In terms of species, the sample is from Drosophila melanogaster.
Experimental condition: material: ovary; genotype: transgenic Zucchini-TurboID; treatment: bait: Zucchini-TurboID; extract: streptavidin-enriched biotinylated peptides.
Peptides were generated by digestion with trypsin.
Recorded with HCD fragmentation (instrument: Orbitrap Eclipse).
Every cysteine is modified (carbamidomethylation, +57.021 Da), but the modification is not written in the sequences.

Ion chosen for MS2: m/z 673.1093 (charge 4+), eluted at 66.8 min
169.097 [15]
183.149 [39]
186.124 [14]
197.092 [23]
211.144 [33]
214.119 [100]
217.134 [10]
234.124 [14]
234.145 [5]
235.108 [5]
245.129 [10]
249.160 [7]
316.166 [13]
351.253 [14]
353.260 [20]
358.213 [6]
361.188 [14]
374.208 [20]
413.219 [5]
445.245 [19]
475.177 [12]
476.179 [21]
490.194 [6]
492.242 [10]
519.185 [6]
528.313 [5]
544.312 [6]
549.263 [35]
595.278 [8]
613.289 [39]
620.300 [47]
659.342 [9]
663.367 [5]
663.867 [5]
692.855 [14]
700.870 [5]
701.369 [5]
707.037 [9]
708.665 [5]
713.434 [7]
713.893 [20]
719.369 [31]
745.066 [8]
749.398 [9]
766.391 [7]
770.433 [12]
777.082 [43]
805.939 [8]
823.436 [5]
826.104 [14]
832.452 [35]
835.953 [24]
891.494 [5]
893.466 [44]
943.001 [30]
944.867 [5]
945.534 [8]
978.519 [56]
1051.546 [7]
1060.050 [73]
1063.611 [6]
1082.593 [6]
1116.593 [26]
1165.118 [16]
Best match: VNFPLYAVDMLTSRHILVAGGGGSSK
Certainty: very strong
Mods: none; Mass error: +0.9 ppm; Cleavages seen: 19 of 25; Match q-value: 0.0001; Order not fixed by the main ion series: V1-N2, S13-R14, G21-S24, S25-K26
Assignments: 234.145 y2 | 492.242 y6 | 549.263 y7 | 620.300 y8 | 719.369 y9 | 832.452 y10 | 945.534 y11 | 1082.593 y12 | 663.367 y14^2 | 713.893 y15^2 | 770.433 y16^2 | 835.953 y17^2 | 893.466 y18^2 | 943.001 y19^2 | 978.519 y20^2 | 1060.050 y21^2 | 707.037 y21^3 | 1116.593 y22^2 | 1165.118 y23^2 | 777.082 y23^3 | 826.104 y24^3 | 214.119 b2 | 361.188 b3 | 1051.546 y21-17^2 | 197.092 b2-17 | 186.124 a2 | 183.149 PL-28 internal | 211.144 PL internal | 217.134 FP-28 internal | 235.108 YA internal | 245.129 FP internal | 358.213 FPL internal | 374.208 PLY internal | 445.245 PLYA internal | 544.312 PLYAV internal | 659.342 PLYAVD internal | 663.867 y14^2 M+1